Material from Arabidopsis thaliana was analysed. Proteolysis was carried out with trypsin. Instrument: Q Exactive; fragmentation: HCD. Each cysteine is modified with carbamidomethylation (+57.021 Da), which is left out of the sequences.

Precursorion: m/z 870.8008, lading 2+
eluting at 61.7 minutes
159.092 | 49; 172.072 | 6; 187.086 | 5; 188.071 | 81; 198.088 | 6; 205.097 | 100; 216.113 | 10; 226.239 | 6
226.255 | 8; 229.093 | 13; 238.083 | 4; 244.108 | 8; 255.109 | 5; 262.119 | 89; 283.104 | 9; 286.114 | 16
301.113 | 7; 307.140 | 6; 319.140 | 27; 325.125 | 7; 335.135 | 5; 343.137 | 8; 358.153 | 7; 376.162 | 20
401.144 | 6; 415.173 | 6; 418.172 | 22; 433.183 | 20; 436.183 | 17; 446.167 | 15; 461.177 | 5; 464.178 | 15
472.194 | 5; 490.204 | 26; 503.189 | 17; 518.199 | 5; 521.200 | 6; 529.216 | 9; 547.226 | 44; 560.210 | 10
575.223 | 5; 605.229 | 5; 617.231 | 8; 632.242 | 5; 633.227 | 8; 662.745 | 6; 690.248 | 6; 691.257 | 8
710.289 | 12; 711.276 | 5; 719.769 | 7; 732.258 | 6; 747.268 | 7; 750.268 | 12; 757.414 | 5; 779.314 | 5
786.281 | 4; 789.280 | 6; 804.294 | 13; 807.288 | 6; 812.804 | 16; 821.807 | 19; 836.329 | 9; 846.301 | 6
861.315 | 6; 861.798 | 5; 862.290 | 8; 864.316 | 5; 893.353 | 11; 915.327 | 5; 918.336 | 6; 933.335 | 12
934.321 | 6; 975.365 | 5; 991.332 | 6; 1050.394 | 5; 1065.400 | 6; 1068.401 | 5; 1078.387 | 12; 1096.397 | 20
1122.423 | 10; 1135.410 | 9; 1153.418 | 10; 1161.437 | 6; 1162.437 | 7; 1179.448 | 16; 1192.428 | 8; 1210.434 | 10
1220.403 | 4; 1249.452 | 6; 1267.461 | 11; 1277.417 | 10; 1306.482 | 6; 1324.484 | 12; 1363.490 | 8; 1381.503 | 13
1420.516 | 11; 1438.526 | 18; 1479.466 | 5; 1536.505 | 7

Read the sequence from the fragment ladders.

The neutral mass calculated from the precursor m/z 870.8008 and charge 2+ is 1739.587 Da.

y series, read from the C-terminus, beginning at water plus a proton (19.018):
y1 205.097: +186.079 = W
y2 262.119: +57.022 = G
y3 319.140: +57.021 = G
y4 376.162: +57.022 = G
y5 433.183: +57.021 = G
y6 490.204: +57.021 = G
y7 547.226: +57.022 = G
y8 710.289: +163.063 = Y
y? 991.332: +281.043 = an unassigned stretch
y? 1220.403: +229.071 = perhaps D + N (order unknown)
y? 1277.417: +57.014 = G
MH+ - last y ion: 463.18 = an unassigned stretch

b series (read from the N-terminus; start 1.007, a proton):
b? 301.113: +300.106 = perhaps H + Y, or N + W (order unknown)
b? 464.178: +163.065 = Y
b? 521.200: +57.022 = G
b? 750.268: +229.068 = perhaps D + N (order unknown)
b? 807.288: +57.020 = G
b? 864.316: +57.028 = G
b? 1536.505: +672.189 = an unassigned stretch
Last b ion to MH+ minus water: 186.08 = W

Given the precursor mass, the b ion at 864.316 and the y ion at 710.289 break bonds that are 167.00 apart: S(+79.97)

These steps get as far as [300.106]YG[229.068]GGS(ph)YGGGGGGW, leaving the gaps open.

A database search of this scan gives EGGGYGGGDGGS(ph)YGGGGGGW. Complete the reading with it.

- EGGG: calculated 300.107, observed 300.106
- GGD: calculated 229.070, observed 229.068
Its calculated mass is 1739.585 Da, and the precursor gives 1739.587.

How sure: high
Fragment annotation: 159.092 (W immonium), 172.072 (int GGG), 187.086 (y1-H2O), 205.097 (y1), 229.093 (int GGGG), 244.108 (y2-H2O), 262.119 (y2), 283.104 (b4-H2O), 301.113 (b4), 319.140 (y3), 335.135 (int GGGY), 358.153 (y4-H2O), 376.162 (y4), 433.183 (y5), 436.183 (a5), 446.167 (b5-H2O), 464.178 (b5), 490.204 (y6), 503.189 (b6-H2O), 521.200 (b6), 547.226 (y7), 560.210 (b7-H2O), 617.231 (b8-H2O), 710.289 (y8), 732.258 (b9-H2O), 750.268 (b9), 779.314 (y9-H3PO4), 789.280 (b10-H2O), 807.288 (b10), 821.807 (parent-H3PO4++), 836.329 (y10-H3PO4), 846.301 (b11-H2O), 861.798 (parent-H2O++), 862.290 (parent-NH3++), 864.316 (b11), 893.353 (y11-H3PO4), 933.335 (b12-H3PO4), 991.332 (y11), 1065.400 (y13-H3PO4), 1096.397 (b13-H3PO4), 1122.423 (y14-H3PO4), 1153.418 (b14-H3PO4), 1179.448 (y15-H3PO4), 1210.434 (b15-H3PO4), 1220.403 (y14), 1267.461 (b16-H3PO4), 1277.417 (y15), 1324.484 (b17-H3PO4), 1381.503 (b18-H3PO4), 1438.526 (b19-H3PO4), 1536.505 (b19)